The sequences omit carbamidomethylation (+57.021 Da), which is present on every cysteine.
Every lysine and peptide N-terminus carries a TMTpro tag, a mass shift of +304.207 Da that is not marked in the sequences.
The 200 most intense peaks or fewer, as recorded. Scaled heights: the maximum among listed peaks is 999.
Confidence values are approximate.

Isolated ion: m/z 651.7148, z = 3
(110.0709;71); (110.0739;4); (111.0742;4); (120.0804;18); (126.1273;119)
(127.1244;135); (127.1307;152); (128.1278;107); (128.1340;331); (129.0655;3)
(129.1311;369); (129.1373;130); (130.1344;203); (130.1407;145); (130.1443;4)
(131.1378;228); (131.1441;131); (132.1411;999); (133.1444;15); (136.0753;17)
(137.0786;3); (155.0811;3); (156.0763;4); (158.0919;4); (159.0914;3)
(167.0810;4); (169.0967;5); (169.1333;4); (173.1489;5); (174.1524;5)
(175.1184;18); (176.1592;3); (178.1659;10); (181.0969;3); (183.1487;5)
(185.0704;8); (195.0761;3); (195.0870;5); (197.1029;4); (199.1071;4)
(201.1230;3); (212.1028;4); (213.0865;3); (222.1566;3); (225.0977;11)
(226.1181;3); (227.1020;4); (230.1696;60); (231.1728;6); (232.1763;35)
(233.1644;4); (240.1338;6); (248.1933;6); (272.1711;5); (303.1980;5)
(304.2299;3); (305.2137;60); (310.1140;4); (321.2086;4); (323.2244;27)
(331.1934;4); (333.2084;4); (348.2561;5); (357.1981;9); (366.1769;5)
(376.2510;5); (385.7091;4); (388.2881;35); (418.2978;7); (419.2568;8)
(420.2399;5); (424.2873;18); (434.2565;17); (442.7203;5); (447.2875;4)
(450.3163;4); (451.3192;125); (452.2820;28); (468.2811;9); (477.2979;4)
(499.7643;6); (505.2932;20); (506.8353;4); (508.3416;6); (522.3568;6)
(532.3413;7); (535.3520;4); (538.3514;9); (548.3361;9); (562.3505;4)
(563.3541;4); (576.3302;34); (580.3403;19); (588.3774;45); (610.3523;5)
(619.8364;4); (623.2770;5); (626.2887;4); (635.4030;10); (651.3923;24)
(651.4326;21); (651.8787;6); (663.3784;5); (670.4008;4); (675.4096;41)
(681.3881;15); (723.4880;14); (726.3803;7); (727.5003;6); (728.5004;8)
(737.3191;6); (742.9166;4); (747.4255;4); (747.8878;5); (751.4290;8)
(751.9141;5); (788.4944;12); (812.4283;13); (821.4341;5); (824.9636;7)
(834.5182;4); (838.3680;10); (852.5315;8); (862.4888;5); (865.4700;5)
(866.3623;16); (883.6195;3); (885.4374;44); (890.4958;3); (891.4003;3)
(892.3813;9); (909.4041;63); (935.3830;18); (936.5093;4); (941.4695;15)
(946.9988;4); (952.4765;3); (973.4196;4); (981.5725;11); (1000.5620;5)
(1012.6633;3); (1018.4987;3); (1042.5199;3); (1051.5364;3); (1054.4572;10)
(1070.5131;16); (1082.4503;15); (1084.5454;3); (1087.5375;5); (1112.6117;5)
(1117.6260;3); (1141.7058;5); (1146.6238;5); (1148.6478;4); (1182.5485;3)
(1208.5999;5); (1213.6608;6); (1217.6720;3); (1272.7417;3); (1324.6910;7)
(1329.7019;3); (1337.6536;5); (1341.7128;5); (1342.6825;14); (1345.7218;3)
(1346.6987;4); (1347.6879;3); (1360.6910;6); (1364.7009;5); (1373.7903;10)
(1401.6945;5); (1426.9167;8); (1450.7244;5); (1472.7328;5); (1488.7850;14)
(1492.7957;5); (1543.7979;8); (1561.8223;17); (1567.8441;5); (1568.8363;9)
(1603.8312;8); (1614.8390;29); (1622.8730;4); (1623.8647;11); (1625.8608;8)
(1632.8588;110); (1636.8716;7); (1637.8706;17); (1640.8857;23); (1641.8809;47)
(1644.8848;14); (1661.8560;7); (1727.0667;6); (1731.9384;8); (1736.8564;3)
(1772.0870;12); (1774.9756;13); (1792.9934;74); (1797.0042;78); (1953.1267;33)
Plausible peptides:
* FQTMEEKK, near certain, 99%
Modifications: only the fixed ones
Chemical formula: C69[13C]21H148N14[15N]6O24S
Share of listed intensity explained: 66%
Bonds covered: 7 of 7
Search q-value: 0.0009
Organism: Mus musculus
Residues the ladder does not order: none
Assignments: 451.32 is y1 | 883.62 is y2 | 1012.66 is y3 | 506.84 is y3++ | 1141.71 is y4 | 1272.74 is y5 | 1373.79 is y6 | 751.43 is y7++ | 452.28 is b1 | 580.34 is b2 | 681.39 is b3 | 812.43 is b4 | 941.47 is b5 | 1070.51 is b6 | 751.91 is b7++ | 562.35 is y4-H2O++ | 663.38 is b3-H2O | 424.29 is a1 | 1042.52 is a6 | 1953.13 is parent | 120.08 is immonium F | 305.21 is whole tag | 126.13 is tag reporter | 127.12 is tag reporter | 127.13 is tag reporter | 128.13 is tag reporter | 128.13 is tag reporter | 129.13 is tag reporter | 129.14 is tag reporter | 130.13 is tag reporter | 130.14 is tag reporter | 130.14 is tag reporter | 131.14 is tag reporter | 131.14 is tag reporter | 132.14 is tag reporter | 133.14 is tag reporter

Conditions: The sample was sourced from Mus musculus. Sample conditions: material: chondrocytes; extract: total protein (unenriched); fraction: 12. Peptides were produced with trypsin as the protease. The instrument used was Orbitrap Fusion Lumos.